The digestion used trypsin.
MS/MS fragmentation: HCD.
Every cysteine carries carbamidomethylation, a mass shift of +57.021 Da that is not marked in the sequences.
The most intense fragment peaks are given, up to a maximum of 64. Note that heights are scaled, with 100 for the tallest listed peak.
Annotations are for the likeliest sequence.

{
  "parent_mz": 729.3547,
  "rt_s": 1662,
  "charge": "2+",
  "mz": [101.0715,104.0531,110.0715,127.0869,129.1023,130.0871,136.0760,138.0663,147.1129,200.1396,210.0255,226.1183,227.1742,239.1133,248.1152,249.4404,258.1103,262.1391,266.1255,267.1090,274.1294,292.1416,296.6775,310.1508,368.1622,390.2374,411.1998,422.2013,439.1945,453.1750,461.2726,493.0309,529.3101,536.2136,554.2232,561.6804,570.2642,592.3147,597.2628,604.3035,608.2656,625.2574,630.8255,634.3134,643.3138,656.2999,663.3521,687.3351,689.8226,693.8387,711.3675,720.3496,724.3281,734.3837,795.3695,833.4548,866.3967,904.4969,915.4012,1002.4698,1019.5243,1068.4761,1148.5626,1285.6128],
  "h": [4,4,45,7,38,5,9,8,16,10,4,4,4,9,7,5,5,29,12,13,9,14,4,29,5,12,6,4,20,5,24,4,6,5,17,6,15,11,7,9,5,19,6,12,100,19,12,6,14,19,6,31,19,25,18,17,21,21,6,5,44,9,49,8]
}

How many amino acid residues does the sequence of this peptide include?
The peptide has 14 residues.

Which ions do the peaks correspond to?
y1 (147.1129), y2 (262.1391), y3 (390.2374), y4 (461.2726), y5 (592.3147), y6 (663.3521), y7 (734.3837), y8 (833.4548), y9 (904.4969), y10 (1019.5243), y11 (1148.5626), y12 (1285.6128), y12(2+) (643.3138), y13(2+) (693.8387), b3 (310.1508), b4 (439.1945), b5 (554.2232), b6 (625.2574), b7 (724.3281), b8 (795.3695), b9 (866.3967), b11 (1068.4761), b13(2+) (656.2999), y1-H2O (129.1023), y1-NH3 (130.0871), y12-H2O(2+) (634.3134), b3-H2O (292.1416), b5-H2O (536.2136), a4 (411.1998), a6 (597.2628), precursor-H2O(2+) (720.3496), AK internal (200.1396), TH internal (239.1133), HE internal (267.1090), HEDA internal (453.1750), imm(M) (104.0531), imm(H) (110.0715)

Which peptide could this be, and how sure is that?
ATHEDAVAAMAKDK
Conf.: high, 99%

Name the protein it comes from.
Heterogeneous nuclear ribonucleoprotein H2 (HNRNPH2, P55795), residues 336 to 349.